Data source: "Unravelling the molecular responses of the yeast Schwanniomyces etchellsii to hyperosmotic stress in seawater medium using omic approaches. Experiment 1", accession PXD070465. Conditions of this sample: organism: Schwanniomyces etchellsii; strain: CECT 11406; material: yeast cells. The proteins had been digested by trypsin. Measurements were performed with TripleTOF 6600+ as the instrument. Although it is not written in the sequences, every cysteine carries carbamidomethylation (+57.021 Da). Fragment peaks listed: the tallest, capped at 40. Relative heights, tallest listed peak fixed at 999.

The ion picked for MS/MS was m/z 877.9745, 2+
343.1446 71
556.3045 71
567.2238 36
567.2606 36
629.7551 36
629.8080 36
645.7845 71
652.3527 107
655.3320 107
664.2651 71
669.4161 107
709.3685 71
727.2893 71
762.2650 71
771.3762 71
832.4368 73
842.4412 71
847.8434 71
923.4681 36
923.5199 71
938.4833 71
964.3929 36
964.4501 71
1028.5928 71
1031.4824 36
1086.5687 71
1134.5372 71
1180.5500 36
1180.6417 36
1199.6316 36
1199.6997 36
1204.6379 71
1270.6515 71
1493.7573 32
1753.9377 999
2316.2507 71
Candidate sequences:
1. IKDQAIYTIGVSQYR | 0.90
Mods: none; Chemical formula: C79H127N21O24; Precursor error: -1.0 ppm; Intensity explained: 16%; Backbone bonds with an ion: 5 of 14; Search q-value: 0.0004; Precursor neutral mass: 1753.934 Da; Residues the ladder does not order: I1-A5, T8-I9, V11-R15
Explained peaks: b5 = 556.3045, y5 = 652.3527, y6 = 709.3685, y8 = 923.5199, b9-H2O = 1028.5928, y9 = 1086.5687, y10 = 1199.6316